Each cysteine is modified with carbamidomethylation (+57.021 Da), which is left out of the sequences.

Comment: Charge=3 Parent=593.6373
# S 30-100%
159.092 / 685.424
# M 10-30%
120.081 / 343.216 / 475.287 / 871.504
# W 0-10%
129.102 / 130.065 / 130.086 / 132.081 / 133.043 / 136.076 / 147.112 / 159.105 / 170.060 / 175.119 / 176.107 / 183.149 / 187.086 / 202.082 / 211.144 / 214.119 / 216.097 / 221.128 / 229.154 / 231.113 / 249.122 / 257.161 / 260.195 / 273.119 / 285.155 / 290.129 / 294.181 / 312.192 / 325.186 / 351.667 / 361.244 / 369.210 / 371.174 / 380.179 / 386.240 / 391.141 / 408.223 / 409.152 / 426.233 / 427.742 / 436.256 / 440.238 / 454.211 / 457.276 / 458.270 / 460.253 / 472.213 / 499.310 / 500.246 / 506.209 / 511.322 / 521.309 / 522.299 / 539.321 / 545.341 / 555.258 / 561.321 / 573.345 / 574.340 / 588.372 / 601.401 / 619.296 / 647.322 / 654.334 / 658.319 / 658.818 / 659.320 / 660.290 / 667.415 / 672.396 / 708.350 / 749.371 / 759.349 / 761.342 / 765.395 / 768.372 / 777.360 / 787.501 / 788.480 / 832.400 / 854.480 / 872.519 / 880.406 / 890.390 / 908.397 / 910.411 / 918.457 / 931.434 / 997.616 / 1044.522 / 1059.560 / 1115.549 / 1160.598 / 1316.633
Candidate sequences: {"FTCPLTGMWPINTLK": "99%"}
Chemical formula: C82H127N19O21S2; Calculated monoisotopic mass: 1777.8895 Da; Precursor mass error: +0.3 ppm; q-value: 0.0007; From protein: Beta-2-glycoprotein 1 (Apoh, A6HK92); Position in protein: 64-78; Organism: Rattus norvegicus; Measured neutral mass: 1777.890 Da; Residues the ladder does not order: F1-T2
Explained peaks: imm F = 120.081, y1-H2O = 129.102, y1-NH3 = 130.086, imm C(cam) = 133.043, y1 = 147.112, imm W = 159.092, internal PL-CO = 183.149, internal PL = 211.144, internal NT = 216.097, a2 = 221.128, b2-H2O = 231.113, b2 = 249.122, y2 = 260.195, internal PLT-H2O = 294.181, internal PLT = 312.192, internal PIN = 325.186, y6(2+) = 343.216, y3 = 361.244, internal PLTG = 369.210, internal CPL = 371.174, b3-H2O = 391.141, b3 = 409.152, internal PINT = 426.233, y7-NH3(2+) = 427.742, y7(2+) = 436.256, y4-H2O = 457.276, y4 = 475.287, b4 = 506.209, internal PINTL = 539.321, y5 = 588.372, b5 = 619.296, y6-H2O = 667.415, y6 = 685.424, b7-H2O = 759.349, b7 = 777.360, y7-NH3 = 854.480, y7 = 871.504, a8 = 880.406, b8-H2O = 890.390, b8 = 908.397, y9 = 1059.560

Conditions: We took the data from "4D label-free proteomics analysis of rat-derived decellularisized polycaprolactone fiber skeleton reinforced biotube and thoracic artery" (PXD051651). The sample was taken from Rattus norvegicus. The sample: material: decellularized polycaprolactone fiber reinforced biotube. The digest was prepared with trypsin. Mass spectrometer Orbitrap Fusion, fragmentation HCD.